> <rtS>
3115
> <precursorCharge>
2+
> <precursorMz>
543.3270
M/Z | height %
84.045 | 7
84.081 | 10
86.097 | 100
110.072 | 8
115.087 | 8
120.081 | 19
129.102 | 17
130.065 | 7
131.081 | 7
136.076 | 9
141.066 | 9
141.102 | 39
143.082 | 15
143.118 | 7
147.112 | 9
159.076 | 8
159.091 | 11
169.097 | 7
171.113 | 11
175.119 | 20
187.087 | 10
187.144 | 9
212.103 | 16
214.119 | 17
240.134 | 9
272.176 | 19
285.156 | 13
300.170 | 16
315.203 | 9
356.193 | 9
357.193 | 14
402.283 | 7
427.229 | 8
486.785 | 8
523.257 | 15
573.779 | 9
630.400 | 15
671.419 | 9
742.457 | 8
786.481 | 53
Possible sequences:
* LWGVIDVKR, secure, 99%
Molecular formula: C51H84N14O12 | Precursor error: +0.1 ppm | Matched intensity: 45% | Backbone bonds with an ion: 6 of 8 | Protein: Cysteine and histidine-rich domain-containing protein 1 (CHORDC1, Q9UHD1) | Position in protein: 282-290 | Stretches of unproven order: I5-D6, V7-K8
Identified fragments:
m/z 84.08: imm K-NH3
m/z 86.10: imm L/I
m/z 159.09: imm W
m/z 175.12: y1
m/z 272.18: a2
m/z 300.17: b2
m/z 357.19: b3
m/z 402.28: y3
m/z 486.79: y8(2+)
m/z 630.40: y5
m/z 786.48: y7

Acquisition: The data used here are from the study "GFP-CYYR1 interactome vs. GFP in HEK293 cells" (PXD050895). The sample was obtained from Homo sapiens. Sample conditions: strain: HEK293; material: cell lysate; extract: GFP-Trap affinity pull-down. Digestion: trypsin. MS2 spectra: HCD, acquired on Q Exactive HF-X.